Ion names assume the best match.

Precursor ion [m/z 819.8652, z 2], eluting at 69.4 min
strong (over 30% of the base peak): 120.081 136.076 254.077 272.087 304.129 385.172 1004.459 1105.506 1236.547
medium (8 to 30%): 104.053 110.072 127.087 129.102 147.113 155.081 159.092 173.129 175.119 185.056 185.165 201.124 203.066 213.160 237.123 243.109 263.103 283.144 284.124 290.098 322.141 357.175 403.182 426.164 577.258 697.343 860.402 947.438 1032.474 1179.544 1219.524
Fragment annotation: 175.119 = y_1 +R; 697.343 = y_5; 860.402 = y_6 +Y; 947.438 = y_7 +S; 1004.459 = y_8 +G; 1105.506 = y_9 +T; 1236.547 = y_10 +M; 203.066 = b_2 +DS; 290.098 = b_3 +S; 403.182 = b_4 +I; 1219.524 = y_10-NH3; 185.056 = b_2-H2O; 272.087 = b_3-H2O; 385.172 = b_4-H2O; 173.129 = internal-SI-CO; 201.124 = internal-SI; 104.053 = imm(M); 120.081 = imm(F); 136.076 = imm(Y)
Call: DSSIMTGSYNNFFR (firm)
PTMs: none
Chemical formula: C71H103N19O24S
Calculated monoisotopic mass: 1637.7144 Da
Precursor mass error: +0.9 ppm
Neutral mass: 1637.716 Da
Order not fixed by the main ion series: D1-S2, N10-F13

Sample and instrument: The biological source of the sample is Drosophila melanogaster. Proteins were cut into peptides with trypsin. The instrument in this experiment was Q Exactive; ions were fragmented by HCD.